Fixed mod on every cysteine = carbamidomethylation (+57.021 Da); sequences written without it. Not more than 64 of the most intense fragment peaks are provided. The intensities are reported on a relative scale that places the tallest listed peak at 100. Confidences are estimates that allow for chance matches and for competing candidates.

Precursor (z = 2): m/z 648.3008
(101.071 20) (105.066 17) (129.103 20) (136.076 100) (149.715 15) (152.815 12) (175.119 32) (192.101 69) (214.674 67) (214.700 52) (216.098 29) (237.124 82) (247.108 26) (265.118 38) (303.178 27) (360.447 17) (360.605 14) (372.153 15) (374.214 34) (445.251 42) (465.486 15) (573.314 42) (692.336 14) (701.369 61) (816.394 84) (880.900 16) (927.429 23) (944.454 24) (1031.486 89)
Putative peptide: YTSQDQQAAQR
Assignment confidence: firm, 99%
Calculated mass: 1294.5902 Da
Error: -2.4 ppm
Taxon: Homo sapiens
Matched peaks: 101.07 Imm-Q, 136.08 Imm-Y, 175.12 y1, 216.10 internal SQ, 237.12 a2, 247.11 b2-H2O, 265.12 b2, 303.18 y2, 372.15 internal QDQ, 374.21 y3, 445.25 y4, 573.31 y5, 701.37 y6, 816.39 y7, 927.43 y8-NH3, 944.45 y8, 1031.49 y9

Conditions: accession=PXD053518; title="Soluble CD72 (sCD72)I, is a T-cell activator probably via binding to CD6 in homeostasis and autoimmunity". This one is from Homo sapiens. Conditions of this sample: material: activated CD4+ T cells; clinical group: healthy; extract: anti-V5 immunoprecipitation, in-gel tryptic digest. Cleavage enzyme: trypsin. The measurements used Q Exactive HF as the mass spectrometer and HCD for fragmentation.